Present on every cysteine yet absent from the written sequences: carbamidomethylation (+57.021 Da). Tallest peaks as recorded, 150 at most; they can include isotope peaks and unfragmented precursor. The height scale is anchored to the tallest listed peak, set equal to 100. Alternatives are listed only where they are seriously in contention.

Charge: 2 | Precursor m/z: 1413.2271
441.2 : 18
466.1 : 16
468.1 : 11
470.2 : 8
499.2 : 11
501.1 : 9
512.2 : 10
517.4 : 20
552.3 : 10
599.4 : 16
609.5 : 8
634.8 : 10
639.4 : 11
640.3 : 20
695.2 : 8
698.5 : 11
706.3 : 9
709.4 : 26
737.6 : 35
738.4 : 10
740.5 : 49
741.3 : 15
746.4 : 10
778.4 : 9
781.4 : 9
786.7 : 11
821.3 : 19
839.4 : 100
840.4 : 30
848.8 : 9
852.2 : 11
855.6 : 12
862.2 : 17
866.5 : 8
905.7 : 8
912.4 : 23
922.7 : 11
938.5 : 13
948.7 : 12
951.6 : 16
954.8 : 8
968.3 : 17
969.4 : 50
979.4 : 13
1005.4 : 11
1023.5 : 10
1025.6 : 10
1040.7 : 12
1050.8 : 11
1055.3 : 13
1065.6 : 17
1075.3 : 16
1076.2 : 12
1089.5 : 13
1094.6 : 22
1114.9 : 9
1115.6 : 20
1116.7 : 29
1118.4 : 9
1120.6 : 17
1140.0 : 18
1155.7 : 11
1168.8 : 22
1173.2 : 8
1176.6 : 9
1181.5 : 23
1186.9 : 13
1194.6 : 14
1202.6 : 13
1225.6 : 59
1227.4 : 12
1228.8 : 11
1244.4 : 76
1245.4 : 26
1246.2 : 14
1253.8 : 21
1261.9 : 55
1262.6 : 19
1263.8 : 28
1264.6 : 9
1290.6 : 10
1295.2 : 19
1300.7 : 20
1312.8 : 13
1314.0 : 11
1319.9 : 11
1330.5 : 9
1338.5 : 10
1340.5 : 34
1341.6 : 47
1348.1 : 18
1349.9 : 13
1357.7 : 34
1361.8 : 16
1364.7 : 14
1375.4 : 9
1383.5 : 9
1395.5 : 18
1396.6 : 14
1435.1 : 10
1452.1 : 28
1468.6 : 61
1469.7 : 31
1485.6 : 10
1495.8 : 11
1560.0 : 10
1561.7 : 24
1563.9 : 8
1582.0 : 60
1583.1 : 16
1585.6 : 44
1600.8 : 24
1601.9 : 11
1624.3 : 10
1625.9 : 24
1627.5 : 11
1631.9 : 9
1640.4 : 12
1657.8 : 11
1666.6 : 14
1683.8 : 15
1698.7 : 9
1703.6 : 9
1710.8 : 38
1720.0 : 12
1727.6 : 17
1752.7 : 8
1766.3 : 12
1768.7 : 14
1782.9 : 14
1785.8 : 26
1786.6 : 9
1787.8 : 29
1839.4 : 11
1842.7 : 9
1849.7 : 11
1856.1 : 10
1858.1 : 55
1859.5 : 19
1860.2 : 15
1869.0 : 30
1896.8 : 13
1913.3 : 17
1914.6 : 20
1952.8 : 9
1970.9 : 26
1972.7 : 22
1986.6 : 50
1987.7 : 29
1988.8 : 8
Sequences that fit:
1. (+26)-TLAEGQNVEFEIQDGQKGPAAVNVTAI (favoured)
Assigned peaks: 441.2 b4 | 470.2 a5 | 517.4 y5 | 740.5 b7 | 741.3 b7 iso1 | 821.3 b8-H2O | 839.4 b8 | 840.4 b8 iso1 | 855.6 y9 | 912.4 y10 | 968.3 b9 | 1023.5 y11-NH3 | 1040.7 y11 | 1115.6 b10 | 1168.8 y12 | 1225.6 y13 | 1227.4 b11-NH3 | 1244.4 b11 | 1245.4 b11 iso1 | 1261.9 b24++ | 1340.5 y14 | 1357.7 b12 | 1468.6 y15 | 1469.7 y15 iso1 | 1485.6 b13 | 1582.0 y16 | 1583.1 y16 iso1 | 1600.8 b14 | 1601.9 b14 iso1 | 1657.8 b15 | 1710.8 y17 | 1768.7 b16-NH3 | 1785.8 b16 | 1786.6 b16 iso1 | 1858.1 y18 | 1896.8 b17-NH3 | 1952.8 b18-H2O | 1970.9 b18 | 1986.6 y19 | 1987.7 y19 iso1

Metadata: The specimen is from Escherichia coli. Sample conditions: material: cells. The peptides result from digestion with trypsin. The fragmentation method was CID, and the measurements were made on LTQ Orbitrap Elite. Fragments were measured at unit resolution, so match them within 0.5 m/z.